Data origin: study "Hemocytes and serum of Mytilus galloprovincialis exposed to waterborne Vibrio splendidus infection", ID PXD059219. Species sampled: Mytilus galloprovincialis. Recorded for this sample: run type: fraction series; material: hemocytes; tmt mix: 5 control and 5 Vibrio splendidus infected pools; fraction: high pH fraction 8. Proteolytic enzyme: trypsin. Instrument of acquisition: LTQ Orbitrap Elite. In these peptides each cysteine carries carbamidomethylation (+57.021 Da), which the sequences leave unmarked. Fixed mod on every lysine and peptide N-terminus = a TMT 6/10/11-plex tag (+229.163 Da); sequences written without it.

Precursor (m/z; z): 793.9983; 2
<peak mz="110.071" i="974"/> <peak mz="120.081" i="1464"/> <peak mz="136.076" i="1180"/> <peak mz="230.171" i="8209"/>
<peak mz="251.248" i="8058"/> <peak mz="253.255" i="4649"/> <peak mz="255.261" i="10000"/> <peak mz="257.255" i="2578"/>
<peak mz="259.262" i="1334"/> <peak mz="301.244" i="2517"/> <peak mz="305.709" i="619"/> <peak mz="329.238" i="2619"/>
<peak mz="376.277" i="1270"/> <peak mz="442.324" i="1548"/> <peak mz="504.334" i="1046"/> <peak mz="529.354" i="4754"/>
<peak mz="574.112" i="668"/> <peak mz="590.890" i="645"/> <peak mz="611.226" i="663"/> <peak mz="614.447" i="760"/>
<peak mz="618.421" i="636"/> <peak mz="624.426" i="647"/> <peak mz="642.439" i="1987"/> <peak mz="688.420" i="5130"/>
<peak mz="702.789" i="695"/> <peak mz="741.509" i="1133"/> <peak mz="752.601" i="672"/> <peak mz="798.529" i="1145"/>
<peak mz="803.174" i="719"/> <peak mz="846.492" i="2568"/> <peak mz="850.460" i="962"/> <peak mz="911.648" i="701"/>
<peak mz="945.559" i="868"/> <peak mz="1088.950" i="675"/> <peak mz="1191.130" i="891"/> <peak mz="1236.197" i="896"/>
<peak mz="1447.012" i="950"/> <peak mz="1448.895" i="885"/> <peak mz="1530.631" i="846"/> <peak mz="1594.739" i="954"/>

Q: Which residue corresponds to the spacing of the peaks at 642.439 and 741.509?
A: Spacing 99.070 -> valine (V), residue mass 99.068.

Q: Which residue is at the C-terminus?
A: Lysine [K].

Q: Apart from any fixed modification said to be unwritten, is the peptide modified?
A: No, none.

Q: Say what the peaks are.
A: intact tag = 230.171, y_4 = 688.420, b_3 = 529.354, b_1 = 329.238, y_6 = 846.492, a_1 = 301.244, b_4 = 642.439, b_2 = 442.324, y_1 = 376.277, b_6 = 798.529, b_5 = 741.509, y_2 = 504.334, y_7 = 945.559, a_4 = 614.447, b_4-H2O = 624.426

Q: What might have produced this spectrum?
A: VLSLVGTPSQK
How sure: confident